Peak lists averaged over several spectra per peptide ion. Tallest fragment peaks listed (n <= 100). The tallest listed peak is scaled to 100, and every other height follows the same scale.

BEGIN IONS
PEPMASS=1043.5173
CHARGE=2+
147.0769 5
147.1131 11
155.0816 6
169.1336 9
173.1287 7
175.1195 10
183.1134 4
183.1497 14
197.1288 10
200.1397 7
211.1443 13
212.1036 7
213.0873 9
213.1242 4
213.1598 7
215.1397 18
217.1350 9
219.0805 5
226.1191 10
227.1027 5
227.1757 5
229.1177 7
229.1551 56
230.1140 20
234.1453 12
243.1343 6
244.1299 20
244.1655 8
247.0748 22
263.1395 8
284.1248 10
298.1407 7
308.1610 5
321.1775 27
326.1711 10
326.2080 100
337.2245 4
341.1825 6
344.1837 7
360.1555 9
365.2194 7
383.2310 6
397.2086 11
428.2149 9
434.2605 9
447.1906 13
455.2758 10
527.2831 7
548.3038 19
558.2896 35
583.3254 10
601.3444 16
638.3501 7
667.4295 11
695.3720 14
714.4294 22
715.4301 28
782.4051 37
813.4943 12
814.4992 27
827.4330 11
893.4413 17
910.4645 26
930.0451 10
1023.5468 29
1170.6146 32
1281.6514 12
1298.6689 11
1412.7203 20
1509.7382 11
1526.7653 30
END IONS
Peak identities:
  147.1131 y1
  234.1453 y2
  321.1775 y3
  434.2605 y4
  548.3038 y5
  695.3720 y6
  782.4051 y7
  910.4645 y8
  1023.5468 y9
  1170.6146 y10
  1298.6689 y11
  1412.7203 y12
  1526.7653 y13
  247.0748 b2
  360.1555 b3
  447.1906 b4
  893.4413 y8-17
  1281.6514 y11-17
  1509.7382 y13-17
  219.0805 a2
Match: MDISLNNQFLQSFNLSSK [0.99]
Calculated mass: 2085.0201 Da
Source protein: Cyclic di-GMP-binding protein (bcsB, P37652)
Residues: 429-446
Protein's organism: Escherichia coli

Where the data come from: Biological source: Escherichia coli. Fragmentation type: HCD.